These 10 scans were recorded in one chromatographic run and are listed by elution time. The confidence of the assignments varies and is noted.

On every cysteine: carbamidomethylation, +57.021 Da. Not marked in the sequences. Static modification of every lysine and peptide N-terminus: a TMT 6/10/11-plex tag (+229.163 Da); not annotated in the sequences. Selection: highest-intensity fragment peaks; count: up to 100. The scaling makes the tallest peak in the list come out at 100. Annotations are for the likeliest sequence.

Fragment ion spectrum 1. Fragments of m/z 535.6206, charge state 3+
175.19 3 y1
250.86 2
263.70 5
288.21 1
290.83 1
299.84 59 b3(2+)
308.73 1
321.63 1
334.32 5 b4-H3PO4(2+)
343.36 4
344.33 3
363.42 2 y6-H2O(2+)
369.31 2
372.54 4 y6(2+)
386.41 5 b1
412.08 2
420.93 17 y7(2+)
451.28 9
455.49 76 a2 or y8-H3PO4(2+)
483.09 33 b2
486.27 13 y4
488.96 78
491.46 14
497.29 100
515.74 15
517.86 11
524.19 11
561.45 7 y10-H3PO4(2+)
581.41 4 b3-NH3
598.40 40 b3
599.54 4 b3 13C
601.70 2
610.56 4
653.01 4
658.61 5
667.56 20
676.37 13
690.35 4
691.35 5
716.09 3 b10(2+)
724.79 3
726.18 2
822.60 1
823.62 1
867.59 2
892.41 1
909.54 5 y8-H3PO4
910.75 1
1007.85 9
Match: RPDS[Phospho]PTRPTLR
Certainty: 0.95
Not ruled out: none found

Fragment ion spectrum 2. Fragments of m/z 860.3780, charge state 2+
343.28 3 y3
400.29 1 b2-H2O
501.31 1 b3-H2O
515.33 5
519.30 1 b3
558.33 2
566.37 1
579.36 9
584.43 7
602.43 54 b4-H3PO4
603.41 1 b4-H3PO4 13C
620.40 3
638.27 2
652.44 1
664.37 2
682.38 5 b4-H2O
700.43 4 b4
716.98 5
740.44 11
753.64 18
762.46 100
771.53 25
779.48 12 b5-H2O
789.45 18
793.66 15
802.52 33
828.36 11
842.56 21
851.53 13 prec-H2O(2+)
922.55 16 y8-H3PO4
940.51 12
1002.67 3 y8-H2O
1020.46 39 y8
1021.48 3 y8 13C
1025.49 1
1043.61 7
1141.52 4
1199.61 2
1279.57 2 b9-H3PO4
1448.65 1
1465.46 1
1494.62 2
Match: STTT[Phospho]PPRCS[Phospho]PAR
Certainty: 0.80
Not ruled out: S[Phospho]TTTPPRCS[Phospho]PAR 0.05; something else 0.15
These differ only in where the modification sits.

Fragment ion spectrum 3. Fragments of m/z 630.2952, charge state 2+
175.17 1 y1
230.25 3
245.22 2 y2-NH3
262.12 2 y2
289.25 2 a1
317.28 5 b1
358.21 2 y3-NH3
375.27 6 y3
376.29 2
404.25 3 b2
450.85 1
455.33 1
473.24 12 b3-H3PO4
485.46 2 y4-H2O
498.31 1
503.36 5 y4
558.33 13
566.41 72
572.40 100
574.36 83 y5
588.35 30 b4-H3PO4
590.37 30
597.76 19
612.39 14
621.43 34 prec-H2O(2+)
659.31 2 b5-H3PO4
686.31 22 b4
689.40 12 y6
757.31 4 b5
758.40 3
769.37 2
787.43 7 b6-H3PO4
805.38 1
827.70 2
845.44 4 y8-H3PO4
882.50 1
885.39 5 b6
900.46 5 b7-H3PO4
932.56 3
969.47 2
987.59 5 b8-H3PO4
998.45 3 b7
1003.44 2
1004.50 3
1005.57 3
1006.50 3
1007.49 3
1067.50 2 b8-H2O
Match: SSS[Phospho]DAQLSR
Certainty: 0.95
Not ruled out: none found

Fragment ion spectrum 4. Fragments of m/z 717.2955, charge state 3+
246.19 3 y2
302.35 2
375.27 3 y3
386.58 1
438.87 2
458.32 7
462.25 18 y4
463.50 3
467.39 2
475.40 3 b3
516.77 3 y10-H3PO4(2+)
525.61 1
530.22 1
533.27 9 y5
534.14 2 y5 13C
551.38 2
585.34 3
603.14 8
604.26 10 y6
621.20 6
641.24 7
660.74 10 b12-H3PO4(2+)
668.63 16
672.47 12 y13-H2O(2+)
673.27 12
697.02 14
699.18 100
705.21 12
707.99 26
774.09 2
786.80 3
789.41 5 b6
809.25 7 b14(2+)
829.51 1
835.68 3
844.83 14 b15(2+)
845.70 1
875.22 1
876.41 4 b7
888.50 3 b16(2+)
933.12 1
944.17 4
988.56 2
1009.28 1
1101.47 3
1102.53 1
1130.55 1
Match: SSAQADSGSS[Phospho]DDEAASEAR
Certainty: 0.70
Not ruled out: SSAQADSGS[Phospho]SDDEAASEAR 0.25
These differ only in where the modification sits.

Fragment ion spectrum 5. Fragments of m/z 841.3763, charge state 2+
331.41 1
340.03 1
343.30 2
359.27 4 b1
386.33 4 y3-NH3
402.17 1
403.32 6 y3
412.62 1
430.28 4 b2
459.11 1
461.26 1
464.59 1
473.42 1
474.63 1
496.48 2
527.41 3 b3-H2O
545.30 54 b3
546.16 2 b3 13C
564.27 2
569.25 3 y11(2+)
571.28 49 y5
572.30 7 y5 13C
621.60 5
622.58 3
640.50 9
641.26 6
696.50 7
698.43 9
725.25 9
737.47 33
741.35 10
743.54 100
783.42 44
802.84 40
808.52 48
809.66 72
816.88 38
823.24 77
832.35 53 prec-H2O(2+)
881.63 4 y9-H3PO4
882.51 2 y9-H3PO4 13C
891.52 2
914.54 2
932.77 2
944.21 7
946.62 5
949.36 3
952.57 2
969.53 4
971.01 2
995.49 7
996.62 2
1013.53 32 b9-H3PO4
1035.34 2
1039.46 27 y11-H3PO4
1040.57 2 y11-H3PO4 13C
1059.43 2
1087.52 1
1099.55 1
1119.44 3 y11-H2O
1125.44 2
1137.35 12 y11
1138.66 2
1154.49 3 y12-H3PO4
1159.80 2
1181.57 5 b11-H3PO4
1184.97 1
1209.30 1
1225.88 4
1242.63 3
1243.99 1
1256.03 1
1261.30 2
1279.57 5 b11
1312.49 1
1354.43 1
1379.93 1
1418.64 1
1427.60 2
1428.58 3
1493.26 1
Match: EADGTGS[Phospho]PSPAPMR
Certainty: 0.40
Not ruled out: EADGTGSPS[Phospho]PAPMR 0.30; EADGT[Phospho]GSPSPAPMR 0.25
These differ only in where the modification sits.

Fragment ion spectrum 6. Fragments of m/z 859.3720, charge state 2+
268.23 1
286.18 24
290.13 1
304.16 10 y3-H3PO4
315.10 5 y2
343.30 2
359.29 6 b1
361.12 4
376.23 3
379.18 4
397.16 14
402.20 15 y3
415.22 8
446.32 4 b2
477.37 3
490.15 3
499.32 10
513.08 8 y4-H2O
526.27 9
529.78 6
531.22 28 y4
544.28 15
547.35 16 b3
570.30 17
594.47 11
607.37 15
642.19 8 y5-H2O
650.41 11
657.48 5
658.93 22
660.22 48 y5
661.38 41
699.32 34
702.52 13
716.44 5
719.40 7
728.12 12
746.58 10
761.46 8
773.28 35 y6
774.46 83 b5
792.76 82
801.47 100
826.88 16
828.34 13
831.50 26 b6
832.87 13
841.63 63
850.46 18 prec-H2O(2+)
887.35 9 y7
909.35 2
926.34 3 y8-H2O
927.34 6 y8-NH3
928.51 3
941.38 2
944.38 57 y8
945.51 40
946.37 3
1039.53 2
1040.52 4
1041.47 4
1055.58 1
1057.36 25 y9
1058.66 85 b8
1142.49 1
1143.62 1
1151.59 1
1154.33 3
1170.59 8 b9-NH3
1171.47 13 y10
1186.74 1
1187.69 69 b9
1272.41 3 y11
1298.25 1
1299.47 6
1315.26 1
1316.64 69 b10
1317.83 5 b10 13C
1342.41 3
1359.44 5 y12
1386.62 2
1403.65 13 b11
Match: ESTNLGNLEESS[Phospho]E
Certainty: 0.99
Not ruled out: none found

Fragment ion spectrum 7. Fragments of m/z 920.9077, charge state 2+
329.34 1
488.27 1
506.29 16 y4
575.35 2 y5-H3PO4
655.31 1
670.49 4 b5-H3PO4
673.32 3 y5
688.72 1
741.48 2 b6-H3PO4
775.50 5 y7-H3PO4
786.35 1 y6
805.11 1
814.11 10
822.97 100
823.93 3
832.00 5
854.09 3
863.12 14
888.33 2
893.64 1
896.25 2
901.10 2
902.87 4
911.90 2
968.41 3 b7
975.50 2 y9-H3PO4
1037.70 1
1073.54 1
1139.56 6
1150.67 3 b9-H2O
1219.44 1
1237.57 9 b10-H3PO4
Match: VSQGS[Phospho]AESLS[Phospho]PSFR
Certainty: 0.50
Not ruled out: VS[Phospho]QGSAESLS[Phospho]PSFR 0.45
These differ only in where the modification sits.

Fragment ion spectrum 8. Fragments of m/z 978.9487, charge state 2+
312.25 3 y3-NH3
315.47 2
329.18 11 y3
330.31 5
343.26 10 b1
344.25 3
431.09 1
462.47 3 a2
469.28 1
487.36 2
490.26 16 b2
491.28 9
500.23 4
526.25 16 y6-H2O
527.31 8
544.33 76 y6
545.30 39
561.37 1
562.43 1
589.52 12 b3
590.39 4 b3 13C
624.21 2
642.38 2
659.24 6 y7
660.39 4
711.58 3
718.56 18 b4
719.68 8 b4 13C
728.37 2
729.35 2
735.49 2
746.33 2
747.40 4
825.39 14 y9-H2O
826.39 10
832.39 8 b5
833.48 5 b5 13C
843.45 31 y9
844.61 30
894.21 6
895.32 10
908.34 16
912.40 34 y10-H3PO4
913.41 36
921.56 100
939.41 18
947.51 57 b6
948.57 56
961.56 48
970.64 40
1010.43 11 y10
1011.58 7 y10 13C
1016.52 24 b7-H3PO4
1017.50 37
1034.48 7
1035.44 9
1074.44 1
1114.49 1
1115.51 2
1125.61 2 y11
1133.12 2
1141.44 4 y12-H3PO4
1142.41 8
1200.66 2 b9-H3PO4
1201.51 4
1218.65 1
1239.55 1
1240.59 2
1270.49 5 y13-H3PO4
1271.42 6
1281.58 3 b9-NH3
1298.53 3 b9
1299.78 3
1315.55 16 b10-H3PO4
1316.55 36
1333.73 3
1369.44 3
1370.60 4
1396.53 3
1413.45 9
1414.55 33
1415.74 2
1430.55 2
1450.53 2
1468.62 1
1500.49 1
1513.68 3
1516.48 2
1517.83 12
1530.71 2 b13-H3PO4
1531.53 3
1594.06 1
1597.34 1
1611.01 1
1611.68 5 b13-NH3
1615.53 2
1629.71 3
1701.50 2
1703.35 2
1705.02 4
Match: LFVENDS[Phospho]PSDGGTPGR
Certainty: 0.98
Not ruled out: none found

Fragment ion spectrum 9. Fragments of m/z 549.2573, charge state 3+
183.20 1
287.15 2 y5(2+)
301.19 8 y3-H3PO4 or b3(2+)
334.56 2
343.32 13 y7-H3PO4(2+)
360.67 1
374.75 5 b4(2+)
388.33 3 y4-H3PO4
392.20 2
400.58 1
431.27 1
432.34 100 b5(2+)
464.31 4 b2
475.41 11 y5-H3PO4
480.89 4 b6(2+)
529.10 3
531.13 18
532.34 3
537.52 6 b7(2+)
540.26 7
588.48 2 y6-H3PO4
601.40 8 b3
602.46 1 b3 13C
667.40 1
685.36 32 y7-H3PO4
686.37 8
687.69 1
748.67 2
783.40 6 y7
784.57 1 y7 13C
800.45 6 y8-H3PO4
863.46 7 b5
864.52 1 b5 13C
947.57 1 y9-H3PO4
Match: SFHFDPLSSGS[Phospho]R
Certainty: 0.50
Not ruled out: SFHFDPLSS[Phospho]GSR 0.35; SFHFDPLS[Phospho]SGSR 0.15
These differ only in where the modification sits.

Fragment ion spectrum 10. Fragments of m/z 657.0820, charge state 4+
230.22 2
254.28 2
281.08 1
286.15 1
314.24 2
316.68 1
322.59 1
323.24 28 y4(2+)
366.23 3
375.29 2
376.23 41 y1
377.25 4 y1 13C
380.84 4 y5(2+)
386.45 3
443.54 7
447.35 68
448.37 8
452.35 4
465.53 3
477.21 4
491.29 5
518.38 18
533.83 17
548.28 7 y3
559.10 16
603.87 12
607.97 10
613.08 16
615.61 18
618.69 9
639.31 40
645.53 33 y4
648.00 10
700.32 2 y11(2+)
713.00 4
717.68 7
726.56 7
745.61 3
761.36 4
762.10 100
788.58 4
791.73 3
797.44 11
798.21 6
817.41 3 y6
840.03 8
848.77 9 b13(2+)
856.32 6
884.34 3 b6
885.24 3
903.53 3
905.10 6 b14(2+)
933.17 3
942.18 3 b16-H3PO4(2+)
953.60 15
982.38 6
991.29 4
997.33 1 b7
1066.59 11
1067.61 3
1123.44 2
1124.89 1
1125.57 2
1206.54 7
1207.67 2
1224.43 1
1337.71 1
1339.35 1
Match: SSSS[Phospho]PELQTLQDILGDPGDK
Certainty: 0.55
Not ruled out: SS[Phospho]SSPELQTLQDILGDPGDK 0.15; SSS[Phospho]SPELQTLQDILGDPGDK 0.15; S[Phospho]SSSPELQTLQDILGDPGDK 0.10
These differ only in where the modification sits.

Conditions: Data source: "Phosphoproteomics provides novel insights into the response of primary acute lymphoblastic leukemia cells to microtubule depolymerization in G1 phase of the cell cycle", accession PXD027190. Sample source (organism): Homo sapiens. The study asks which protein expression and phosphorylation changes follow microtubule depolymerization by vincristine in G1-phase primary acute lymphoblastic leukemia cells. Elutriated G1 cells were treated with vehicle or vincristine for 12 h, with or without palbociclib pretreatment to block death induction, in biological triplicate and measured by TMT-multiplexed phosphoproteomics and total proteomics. RIPA lysis, FASP trypsin/LysC digestion, TMT10-plex labelling, TiO2 and Fe-NTA phosphopeptide enrichment, basic pH RP fractionation into 18 super-fractions, nanoLC C18, Orbitrap Fusion Lumos SPS-MS3. Experimental condition: strain: ALL-5 primary acute lymphoblastic leukemia cells; material: cells (G1 phase, elutriated); health: acute lymphoblastic leukemia; medium: Iscove's Modified Dulbecco's Medium with supplements; extract: phosphopeptide enriched (TiO2 and Fe-NTA). Proteolysis was carried out with trypsin. The instrument used was Orbitrap Fusion Lumos. Expect fragment mass errors of up to 0.5 m/z.